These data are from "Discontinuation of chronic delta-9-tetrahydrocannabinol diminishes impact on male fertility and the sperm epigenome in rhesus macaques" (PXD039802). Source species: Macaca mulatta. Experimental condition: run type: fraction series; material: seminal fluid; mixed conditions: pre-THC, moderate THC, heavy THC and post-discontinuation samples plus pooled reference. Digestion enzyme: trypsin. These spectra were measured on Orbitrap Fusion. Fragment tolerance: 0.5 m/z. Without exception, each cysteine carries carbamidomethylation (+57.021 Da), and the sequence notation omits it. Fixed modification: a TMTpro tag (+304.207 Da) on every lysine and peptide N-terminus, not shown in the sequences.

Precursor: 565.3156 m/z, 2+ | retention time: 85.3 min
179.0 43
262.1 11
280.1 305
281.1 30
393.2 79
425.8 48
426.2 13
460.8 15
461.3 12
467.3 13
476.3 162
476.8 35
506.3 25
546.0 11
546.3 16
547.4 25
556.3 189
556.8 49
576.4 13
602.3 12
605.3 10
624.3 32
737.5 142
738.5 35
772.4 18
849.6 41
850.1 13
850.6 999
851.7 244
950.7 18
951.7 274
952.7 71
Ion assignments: 179.0 -> y(1); 280.1 -> y(2); 393.2 -> y(3); 506.3 -> y(4); 556.3 -> precursor-H2O 2+; 624.3 -> b(3); 737.5 -> b(4); 738.5 -> b(4) isotope; 850.6 -> b(5); 851.7 -> b(5) isotope; 951.7 -> b(6); 952.7 -> b(6) isotope
Possible peptides:
  GYVLITC (99%)
PTMs: only the fixed ones
Formula: C45[13C]7H85N9[15N]2O14S
Mass error: -0.6 ppm
Explained intensity: 81%
Bond coverage: 4 of 6
Measured neutral mass: 1128.617 Da
Stretches of unproven order: G1-V3